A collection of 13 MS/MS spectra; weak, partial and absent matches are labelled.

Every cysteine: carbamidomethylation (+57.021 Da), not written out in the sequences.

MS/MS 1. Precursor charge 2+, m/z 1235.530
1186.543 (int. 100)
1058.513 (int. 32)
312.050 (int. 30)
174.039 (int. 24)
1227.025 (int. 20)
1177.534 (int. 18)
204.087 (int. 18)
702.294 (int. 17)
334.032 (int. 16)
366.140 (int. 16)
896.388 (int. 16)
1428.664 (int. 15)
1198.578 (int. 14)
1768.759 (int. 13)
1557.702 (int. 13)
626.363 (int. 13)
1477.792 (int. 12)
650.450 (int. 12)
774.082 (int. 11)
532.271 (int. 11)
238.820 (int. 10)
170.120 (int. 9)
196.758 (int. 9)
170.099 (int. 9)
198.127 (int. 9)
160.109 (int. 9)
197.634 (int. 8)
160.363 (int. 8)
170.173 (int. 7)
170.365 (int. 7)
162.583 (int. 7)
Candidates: no reliable match

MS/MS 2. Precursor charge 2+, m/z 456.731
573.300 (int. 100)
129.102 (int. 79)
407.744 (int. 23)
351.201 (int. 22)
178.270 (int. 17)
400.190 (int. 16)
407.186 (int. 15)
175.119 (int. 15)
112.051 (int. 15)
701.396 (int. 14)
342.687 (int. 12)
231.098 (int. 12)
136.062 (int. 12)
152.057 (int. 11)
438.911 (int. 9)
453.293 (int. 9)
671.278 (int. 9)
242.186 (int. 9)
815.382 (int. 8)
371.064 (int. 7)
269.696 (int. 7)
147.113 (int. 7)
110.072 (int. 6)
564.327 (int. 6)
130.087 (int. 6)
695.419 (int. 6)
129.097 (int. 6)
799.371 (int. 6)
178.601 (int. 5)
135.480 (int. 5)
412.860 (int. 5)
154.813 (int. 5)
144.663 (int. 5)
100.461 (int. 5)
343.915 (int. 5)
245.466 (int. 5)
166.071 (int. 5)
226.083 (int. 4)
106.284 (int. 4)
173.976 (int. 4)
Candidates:
  LKDS[+79.9663]TIR [more likely than not]
  LKDST[+79.9663]IR [less likely]
Same sequence; the site is what is uncertain.
Ions assigned for the first candidate: 175.119 y1; 671.278 y5; 799.371 y6; 400.190 y6++; 242.186 b2; 573.300 y5-H3PO4; 701.396 y6-H3PO4; 351.201 y6-H3PO4++; 407.744 precursor-H3PO4++

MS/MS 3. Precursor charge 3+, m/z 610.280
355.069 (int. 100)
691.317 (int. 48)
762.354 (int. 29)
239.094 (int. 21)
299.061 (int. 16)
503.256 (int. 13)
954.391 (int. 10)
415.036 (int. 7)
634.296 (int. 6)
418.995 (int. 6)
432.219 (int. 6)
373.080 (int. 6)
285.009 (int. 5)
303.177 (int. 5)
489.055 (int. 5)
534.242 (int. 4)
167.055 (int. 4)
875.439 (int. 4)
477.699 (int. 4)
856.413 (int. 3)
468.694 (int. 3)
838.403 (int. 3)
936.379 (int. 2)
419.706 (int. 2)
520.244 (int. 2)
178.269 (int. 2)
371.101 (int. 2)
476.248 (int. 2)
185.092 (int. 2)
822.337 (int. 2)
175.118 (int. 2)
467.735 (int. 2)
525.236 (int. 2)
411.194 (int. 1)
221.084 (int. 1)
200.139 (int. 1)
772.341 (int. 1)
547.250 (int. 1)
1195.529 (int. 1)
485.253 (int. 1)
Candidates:
  SPTKSS[+79.9663]ATNLAGMAEGAR [about even]
  SPTKS[+79.9663]SATNLAGMAEGAR [less likely]
  S[+79.9663]PTKSSATNLAGMAEGAR [less likely]
Same sequence; the site is what is uncertain.
Ions assigned for the first candidate: 175.118 y1; 303.177 y3; 432.219 y4; 503.256 y5; 634.296 y6; 691.317 y7; 762.354 y8; 875.439 y9; 772.341 y15++; 185.092 b2; 954.391 b9; 477.699 b9++; 534.242 b10++; 1195.529 b12; 822.337 b8-H2O; 856.413 b9-H3PO4; 936.379 b9-H2O; 468.694 b9-H2O++; 525.236 b10-H2O++

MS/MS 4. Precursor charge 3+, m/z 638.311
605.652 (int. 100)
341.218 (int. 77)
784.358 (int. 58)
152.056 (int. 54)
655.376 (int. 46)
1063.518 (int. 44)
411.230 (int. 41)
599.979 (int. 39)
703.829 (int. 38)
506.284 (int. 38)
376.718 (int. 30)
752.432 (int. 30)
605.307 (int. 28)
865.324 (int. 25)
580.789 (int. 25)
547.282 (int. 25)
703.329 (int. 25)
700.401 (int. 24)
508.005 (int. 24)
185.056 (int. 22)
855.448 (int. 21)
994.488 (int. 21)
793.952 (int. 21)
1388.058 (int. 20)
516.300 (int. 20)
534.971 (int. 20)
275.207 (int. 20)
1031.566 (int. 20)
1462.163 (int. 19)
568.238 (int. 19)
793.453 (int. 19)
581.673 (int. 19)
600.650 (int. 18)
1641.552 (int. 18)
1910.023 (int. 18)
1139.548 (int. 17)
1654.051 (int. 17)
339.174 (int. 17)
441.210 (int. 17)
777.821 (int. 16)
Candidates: unassigned

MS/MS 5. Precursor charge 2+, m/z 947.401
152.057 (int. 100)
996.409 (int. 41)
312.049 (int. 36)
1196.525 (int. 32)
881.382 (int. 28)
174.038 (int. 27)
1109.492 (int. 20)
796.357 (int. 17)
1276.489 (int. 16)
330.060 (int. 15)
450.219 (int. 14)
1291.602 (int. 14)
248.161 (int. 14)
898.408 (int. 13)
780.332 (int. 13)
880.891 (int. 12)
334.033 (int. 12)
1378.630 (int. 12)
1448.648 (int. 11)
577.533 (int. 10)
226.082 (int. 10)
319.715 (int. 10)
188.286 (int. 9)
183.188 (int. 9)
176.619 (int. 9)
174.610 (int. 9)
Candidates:
  VSSGSS[+79.9663]LSLDTSENSDTK [about even]
  VSSGSSLS[+79.9663]LDTSENSDTK [less likely]
  VSSGS[+79.9663]SLSLDTSENSDTK [less likely]
  VS[+79.9663]SGSSLSLDTSENSDTK [less likely]
Same sequence; the site is what is uncertain.
Ions assigned for the first candidate: 248.161 y2; 450.219 y4; 780.332 y7; 881.382 y8; 996.409 y9; 1109.492 y10; 1196.525 y11; 1291.602 y12-H2O; 1378.630 y13-H3PO4

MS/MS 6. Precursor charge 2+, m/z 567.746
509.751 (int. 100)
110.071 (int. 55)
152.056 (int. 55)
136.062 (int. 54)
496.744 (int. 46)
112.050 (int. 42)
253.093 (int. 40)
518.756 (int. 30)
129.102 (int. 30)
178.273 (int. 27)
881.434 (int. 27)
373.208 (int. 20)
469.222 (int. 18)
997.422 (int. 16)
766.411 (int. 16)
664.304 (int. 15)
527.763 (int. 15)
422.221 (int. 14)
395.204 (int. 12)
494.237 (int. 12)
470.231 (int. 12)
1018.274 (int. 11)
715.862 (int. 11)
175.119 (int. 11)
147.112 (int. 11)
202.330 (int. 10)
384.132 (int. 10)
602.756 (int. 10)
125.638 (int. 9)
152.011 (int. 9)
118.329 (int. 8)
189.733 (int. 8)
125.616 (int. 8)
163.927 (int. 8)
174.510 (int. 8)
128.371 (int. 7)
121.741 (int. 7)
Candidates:
  HDGIATS[+79.9663]PEK [more likely than not]
  HDGIAT[+79.9663]SPEK [less likely]
Same sequence; the site is what is uncertain.
Ions assigned for the first candidate: 147.112 y1; 373.208 y3; 997.422 y9; 253.093 b2; 494.237 b5; 129.102 y1-H2O; 664.304 b7-H3PO4; 518.756 precursor-H3PO4++; 110.071 Imm-H

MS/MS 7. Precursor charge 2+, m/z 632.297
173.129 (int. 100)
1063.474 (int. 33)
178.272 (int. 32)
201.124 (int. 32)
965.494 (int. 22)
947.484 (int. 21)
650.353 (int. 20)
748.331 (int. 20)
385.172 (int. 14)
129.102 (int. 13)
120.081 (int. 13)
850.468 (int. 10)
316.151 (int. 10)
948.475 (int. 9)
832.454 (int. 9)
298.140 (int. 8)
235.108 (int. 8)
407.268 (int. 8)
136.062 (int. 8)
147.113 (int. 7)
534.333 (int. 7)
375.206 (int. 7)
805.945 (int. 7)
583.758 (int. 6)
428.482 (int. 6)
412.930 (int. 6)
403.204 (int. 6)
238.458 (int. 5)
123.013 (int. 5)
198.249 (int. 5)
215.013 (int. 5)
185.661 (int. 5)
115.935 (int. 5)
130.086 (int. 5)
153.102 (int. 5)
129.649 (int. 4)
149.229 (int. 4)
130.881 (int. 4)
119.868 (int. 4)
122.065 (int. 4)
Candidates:
  SIDSISSS[+79.9663]FIK [less likely]
  SIDSIS[+79.9663]SSFIK [less likely]
  SIDSISS[+79.9663]SFIK [less likely]
Same sequence; the site is what is uncertain.
Ions assigned for the first candidate: 147.113 y1; 407.268 y3; 748.331 y6; 1063.474 y9; 201.124 b2; 316.151 b3; 129.102 y1-H2O; 130.086 y1-NH3; 650.353 y6-H3PO4; 850.468 y8-H3PO4; 965.494 y9-H3PO4; 298.140 b3-H2O; 385.172 b4-H2O; 173.129 a2; 120.081 Imm-F

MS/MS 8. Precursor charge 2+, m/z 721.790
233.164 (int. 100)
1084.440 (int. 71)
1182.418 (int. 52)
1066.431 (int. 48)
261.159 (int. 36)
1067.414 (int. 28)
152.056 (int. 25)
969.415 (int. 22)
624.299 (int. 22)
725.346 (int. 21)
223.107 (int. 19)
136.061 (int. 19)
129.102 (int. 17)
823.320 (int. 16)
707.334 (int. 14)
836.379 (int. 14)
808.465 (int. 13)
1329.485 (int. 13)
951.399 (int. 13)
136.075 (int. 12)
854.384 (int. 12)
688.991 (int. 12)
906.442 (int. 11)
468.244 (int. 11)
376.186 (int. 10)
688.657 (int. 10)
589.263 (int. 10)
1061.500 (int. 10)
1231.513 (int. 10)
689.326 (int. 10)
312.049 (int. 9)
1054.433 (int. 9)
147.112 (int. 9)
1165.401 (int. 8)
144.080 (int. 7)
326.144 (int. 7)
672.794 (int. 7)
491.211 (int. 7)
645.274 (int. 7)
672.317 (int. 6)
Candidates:
  LFDDETSS[+79.9663]SSFK [about even]
  LFDDETS[+79.9663]SSSFK [less likely]
  LFDDETSSS[+79.9663]SFK [less likely]
Same sequence; the site is what is uncertain.
Ions assigned for the first candidate: 147.112 y1; 468.244 y4; 823.320 y7; 1182.418 y10; 1329.485 y11; 261.159 b2; 376.186 b3; 491.211 b4; 129.102 y1-H2O; 624.299 y6-H3PO4; 725.346 y7-H3PO4; 854.384 y8-H3PO4; 969.415 y9-H3PO4; 1084.440 y10-H3PO4; 1165.401 y10-NH3; 1231.513 y11-H3PO4; 233.164 a2; 672.794 precursor-H3PO4++

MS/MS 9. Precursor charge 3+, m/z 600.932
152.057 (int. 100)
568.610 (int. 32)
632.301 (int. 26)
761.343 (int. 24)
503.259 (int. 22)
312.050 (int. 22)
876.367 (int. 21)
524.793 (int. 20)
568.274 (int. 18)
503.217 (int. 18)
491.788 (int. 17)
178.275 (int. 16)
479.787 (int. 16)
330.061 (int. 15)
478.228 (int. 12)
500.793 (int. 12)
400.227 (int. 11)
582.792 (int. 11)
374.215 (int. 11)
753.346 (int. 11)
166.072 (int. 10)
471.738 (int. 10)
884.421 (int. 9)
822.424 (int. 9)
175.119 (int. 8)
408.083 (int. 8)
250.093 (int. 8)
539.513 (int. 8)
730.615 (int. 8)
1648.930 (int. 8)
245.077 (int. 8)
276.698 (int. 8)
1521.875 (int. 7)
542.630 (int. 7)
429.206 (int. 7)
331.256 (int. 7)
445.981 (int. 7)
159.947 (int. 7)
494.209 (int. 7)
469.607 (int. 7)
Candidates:
  S[+79.9663]KDKISWDEEEQAR [highly likely]
  SKDKIS[+79.9663]WDEEEQAR [less likely]
Same sequence; the site is what is uncertain.
PTMs: phosphorylation on S1
Formula: C72H114N21O31P
Ions assigned for the first candidate: 175.119 y1; 374.215 y3; 503.259 y4; 632.301 y5; 761.343 y6; 876.367 y7; 753.346 y12++; 471.738 b8-H3PO4++; 568.274 precursor-H3PO4+++; 568.610 precursor-H3PO4+++ isotope

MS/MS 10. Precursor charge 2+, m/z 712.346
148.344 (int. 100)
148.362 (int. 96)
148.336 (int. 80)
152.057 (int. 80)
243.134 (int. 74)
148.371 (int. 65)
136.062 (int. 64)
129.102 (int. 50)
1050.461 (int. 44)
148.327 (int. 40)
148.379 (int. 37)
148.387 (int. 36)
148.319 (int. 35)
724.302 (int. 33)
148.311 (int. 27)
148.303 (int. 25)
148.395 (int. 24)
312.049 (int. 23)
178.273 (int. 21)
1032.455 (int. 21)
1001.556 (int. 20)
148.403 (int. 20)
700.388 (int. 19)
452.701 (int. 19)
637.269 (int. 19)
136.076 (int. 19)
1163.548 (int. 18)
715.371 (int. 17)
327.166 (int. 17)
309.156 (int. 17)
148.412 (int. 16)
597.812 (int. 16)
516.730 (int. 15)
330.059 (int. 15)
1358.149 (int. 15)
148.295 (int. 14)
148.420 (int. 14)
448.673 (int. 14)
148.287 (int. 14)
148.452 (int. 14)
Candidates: not identified

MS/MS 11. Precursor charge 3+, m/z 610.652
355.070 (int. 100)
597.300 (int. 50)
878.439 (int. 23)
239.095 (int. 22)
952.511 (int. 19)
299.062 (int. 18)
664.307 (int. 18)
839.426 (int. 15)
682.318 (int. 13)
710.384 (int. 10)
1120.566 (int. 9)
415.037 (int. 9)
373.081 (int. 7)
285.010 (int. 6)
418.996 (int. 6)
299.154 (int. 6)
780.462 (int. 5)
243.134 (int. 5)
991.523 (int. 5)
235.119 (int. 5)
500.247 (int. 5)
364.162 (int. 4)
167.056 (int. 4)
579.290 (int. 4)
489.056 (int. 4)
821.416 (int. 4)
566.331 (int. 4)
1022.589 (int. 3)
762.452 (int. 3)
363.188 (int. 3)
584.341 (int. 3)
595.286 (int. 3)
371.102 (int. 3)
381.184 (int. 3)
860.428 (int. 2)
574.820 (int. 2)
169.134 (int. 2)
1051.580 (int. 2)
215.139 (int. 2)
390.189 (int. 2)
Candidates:
  KSS[+79.9663]LVSPVLEIPHESK [about even]
  KS[+79.9663]SLVSPVLEIPHESK [about even]
  KSSLVS[+79.9663]PVLEIPHESK [less likely]
Same sequence; the site is what is uncertain.
Ions assigned for the first candidate: 363.188 y3; 500.247 y4; 597.300 y5; 299.154 y5++; 710.384 y6; 839.426 y7; 952.511 y8; 1051.580 y9; 574.820 y10++; 595.286 b5; 682.318 b6; 390.189 b7++; 878.439 b8; 991.523 b9; 1120.566 b10; 579.290 y5-H2O; 821.416 y7-H2O; 584.341 b6-H3PO4; 664.307 b6-H2O; 381.184 b7-H2O++; 780.462 b8-H3PO4; 860.428 b8-H2O; 1022.589 b10-H3PO4; 215.139 LE-CO internal; 235.119 PH internal; 243.134 LE internal; 364.162 PHE internal

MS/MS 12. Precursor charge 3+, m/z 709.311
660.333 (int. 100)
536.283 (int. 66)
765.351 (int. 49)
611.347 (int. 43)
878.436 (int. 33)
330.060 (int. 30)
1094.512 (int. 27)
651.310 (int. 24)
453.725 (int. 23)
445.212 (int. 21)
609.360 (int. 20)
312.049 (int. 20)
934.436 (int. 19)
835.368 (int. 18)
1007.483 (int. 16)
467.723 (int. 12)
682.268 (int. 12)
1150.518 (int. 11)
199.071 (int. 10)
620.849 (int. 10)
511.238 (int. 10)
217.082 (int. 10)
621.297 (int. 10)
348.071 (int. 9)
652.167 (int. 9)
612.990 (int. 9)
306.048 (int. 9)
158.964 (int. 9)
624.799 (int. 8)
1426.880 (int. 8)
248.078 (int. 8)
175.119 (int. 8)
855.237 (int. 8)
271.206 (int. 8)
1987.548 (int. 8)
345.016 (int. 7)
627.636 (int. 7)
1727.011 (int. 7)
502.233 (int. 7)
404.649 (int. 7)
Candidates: unknown

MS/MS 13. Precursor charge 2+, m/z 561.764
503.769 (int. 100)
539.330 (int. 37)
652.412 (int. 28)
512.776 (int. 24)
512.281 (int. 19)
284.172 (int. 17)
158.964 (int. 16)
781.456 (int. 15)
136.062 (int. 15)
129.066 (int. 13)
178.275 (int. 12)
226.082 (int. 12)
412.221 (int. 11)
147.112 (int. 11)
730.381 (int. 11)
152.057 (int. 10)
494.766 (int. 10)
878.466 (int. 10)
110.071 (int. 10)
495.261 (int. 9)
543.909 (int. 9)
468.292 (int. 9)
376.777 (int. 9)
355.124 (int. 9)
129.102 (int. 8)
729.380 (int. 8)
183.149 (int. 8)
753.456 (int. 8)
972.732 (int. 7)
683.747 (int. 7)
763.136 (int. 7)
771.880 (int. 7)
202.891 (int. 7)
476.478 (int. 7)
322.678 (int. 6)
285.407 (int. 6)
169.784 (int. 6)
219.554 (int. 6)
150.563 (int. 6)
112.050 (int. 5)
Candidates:
  S[+79.9663]SSELAAIHK [more likely than not]
  SS[+79.9663]SELAAIHK [less likely]
  SSS[+79.9663]ELAAIHK [less likely]
Same sequence; the site is what is uncertain.
Ions assigned for the first candidate: 147.112 y1; 284.172 y2; 468.292 y4; 539.330 y5; 652.412 y6; 781.456 y7; 129.102 y1-H2O; 512.776 precursor-H3PO4++; 110.071 Imm-H

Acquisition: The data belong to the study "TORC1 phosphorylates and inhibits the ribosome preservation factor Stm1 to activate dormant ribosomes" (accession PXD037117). The study's record names Saccharomyces cerevisiae and Homo sapiens. Recorded on Orbitrap Fusion Lumos.